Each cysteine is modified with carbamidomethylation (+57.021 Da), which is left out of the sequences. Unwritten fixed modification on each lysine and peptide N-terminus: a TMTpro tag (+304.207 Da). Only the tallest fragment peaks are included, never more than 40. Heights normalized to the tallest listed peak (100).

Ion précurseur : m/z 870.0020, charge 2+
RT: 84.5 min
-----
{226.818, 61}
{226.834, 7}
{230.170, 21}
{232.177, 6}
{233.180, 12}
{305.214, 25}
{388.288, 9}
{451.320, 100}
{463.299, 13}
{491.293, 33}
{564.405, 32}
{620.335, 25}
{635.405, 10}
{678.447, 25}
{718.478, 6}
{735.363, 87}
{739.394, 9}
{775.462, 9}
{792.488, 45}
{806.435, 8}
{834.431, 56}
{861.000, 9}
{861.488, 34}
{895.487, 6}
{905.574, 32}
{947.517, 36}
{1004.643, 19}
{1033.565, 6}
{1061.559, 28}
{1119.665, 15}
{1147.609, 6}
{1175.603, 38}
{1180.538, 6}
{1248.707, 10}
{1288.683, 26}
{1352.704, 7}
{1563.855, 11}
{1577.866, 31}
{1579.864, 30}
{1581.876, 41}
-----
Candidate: WEDVLNNIK
Confidence: medium, 80%
Lower-ranked matches: WEDVINNIK - very low, 15%
Leucine and isoleucine cannot be told apart here.
Observed mass: 1737.989 Da
Labelled peaks, taking the likeliest candidate:
-----
{226.818, 61} [unknown]
{226.834, 7} [unknown]
{230.170, 21} [unknown]
{232.177, 6} [unknown]
{233.180, 12} [unknown]
{305.214, 25} [tag ion]
{388.288, 9} [unknown]
{451.320, 100} [y1]
{463.299, 13} [a1]
{491.293, 33} [b1]
{564.405, 32} [y2]
{620.335, 25} [b2]
{635.405, 10} [unknown]
{678.447, 25} [y3]
{718.478, 6} [unknown]
{735.363, 87} [b3]
{739.394, 9} [unknown]
{775.462, 9} [y4-NH3]
{792.488, 45} [y4]
{806.435, 8} [a4]
{834.431, 56} [b4]
{861.000, 9} [p-H2O^2]
{861.488, 34} [p-NH3^2]
{895.487, 6} [unknown]
{905.574, 32} [y5]
{947.517, 36} [b5]
{1004.643, 19} [y6]
{1033.565, 6} [a6]
{1061.559, 28} [b6]
{1119.665, 15} [y7]
{1147.609, 6} [a7]
{1175.603, 38} [b7]
{1180.538, 6} [unknown]
{1248.707, 10} [y8]
{1288.683, 26} [b8]
{1352.704, 7} [unknown]
{1563.855, 11} [unknown]
{1577.866, 31} [unknown]
{1579.864, 30} [unknown]
{1581.876, 41} [unknown]
-----

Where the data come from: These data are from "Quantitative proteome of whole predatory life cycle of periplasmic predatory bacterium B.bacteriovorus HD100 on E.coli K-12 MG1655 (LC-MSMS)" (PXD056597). Taxon: Bdellovibrio bacteriovorus HD100. Digested with trypsin. Spectrometer: Orbitrap Fusion Lumos.